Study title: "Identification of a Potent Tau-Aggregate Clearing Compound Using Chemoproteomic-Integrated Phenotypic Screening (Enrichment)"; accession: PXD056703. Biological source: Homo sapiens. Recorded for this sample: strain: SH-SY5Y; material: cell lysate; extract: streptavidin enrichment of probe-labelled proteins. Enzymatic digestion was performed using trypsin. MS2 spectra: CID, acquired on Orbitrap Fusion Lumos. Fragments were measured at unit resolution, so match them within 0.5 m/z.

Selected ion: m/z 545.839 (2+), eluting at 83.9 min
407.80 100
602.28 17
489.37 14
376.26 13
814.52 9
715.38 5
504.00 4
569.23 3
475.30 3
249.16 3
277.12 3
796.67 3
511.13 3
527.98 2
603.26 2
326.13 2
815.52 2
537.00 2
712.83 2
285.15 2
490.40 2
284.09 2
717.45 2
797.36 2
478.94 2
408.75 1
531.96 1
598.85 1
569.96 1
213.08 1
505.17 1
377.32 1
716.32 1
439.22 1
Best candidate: YLPDIIK[+229.1629], probability 99%
Modified residues: a TMT 6/10/11-plex tag on K7; Theoretical neutral mass: 1089.6637 Da; Share of listed intensity explained: 82%; Bond coverage: 3 of 6; Protein match: Protein phosphatase 1G (PPM1G, O15355); Location: 74-80; Organism: Homo sapiens; Measured neutral mass: 1089.663 Da; Residues whose order the peaks leave open: Y1-L2, P3-I5
Labelled peaks: [(376.26, "y1"), (489.37, "y2"), (814.52, "y5"), (407.80, "y5^2"), (277.12, "b2"), (602.28, "b5"), (715.38, "b6"), (249.16, "a2"), (537.00, "precursor-H2O^2"), (377.32, "y1 13C"), (490.40, "y2 13C"), (603.26, "b5 13C"), (716.32, "b6 13C"), (815.52, "y5 13C")]